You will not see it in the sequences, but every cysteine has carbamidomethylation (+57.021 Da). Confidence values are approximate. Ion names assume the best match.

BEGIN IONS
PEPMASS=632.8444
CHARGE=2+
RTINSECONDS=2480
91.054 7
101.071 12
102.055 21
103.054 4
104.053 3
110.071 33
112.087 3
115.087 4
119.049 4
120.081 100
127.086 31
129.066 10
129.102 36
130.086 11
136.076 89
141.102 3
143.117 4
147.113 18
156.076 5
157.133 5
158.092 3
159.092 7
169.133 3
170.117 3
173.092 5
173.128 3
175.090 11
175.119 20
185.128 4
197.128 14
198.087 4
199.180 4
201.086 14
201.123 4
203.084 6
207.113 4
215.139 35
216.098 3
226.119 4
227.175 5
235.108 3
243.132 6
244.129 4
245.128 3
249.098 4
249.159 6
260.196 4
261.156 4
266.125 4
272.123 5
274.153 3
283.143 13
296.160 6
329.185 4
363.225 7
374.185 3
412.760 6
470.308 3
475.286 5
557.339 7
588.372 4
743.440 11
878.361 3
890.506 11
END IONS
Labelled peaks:
y(1) +K	147.113
y(2) +I	260.196
y(5) +GSA	475.286
y(6) +L	588.372
b(2) +EI	243.132
y(1)-H2O	129.102
y(1)-NH3	130.086
b(3)-H2O	296.160
a(1)	102.055
a(2)	215.139
internal-GSA-H2O	198.087
internal-GSA	216.098
internal-AEA	272.123
immonium Y	136.076
Top candidate: EIAEAYLGSAIK (0.90)
PTMs: none
Molecular formula: C57H93N13O19
Precursor error: +2.5 ppm
Matched intensity: 36%
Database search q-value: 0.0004
Observed mass: 1263.674 Da

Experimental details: Peptides were produced with trypsin as the protease. Fragmentation mode: HCD.